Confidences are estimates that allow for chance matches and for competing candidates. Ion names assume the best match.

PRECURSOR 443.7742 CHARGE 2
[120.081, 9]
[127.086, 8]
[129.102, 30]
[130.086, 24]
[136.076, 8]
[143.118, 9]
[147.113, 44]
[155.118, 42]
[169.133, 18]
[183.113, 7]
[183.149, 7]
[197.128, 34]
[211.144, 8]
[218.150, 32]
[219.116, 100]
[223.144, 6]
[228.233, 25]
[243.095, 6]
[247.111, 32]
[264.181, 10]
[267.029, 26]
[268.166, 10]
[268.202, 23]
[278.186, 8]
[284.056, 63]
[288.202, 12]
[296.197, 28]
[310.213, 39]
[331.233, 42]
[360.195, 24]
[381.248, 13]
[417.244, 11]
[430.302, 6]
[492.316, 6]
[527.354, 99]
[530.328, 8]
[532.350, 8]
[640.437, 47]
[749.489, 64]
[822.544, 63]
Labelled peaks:
  147.113 y1 +K
  218.150 y2 +A
  331.233 y3 +L
  430.302 y4 +V
  527.354 y5 +P
  264.181 y5^2+
  640.437 y6 +L
  247.111 b2 +M(ox)V
  360.195 b3 +L
  129.102 y1-18
  130.086 y1-17
  183.113 b2-64
  296.197 b3-64
  492.316 b5-64
  219.116 a2
  169.133 internal PV-28
  183.149 internal LP-28
  197.128 internal PV
  211.144 internal LP
  310.213 internal VLP
  381.248 internal PVLA
First choice: M(ox)VLPVLAK
Confidence in the match: high
Modified residues: oxidation on M1 | Calculated mass: 885.5358 Da | Precursor error: -2.2 ppm | Matched intensity: 61% | From protein: RPE-retinal G protein-coupled receptor (rgrb, Q6DH22) | Position in protein: 249-256 | Measured neutral mass: 885.534 Da | Residues whose order the peaks leave open: M1-V2

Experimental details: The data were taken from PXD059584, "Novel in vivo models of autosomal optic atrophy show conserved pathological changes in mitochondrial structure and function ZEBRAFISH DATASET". Sampled organism(s): Danio rerio. Sample conditions: material: larval heads. The protein sample was treated with trypsin for digestion. Acquisition was done on Q Exactive. These are deconvoluted peaks, so an ion of higher charge, the precursor included, can appear at its 1+ m/z.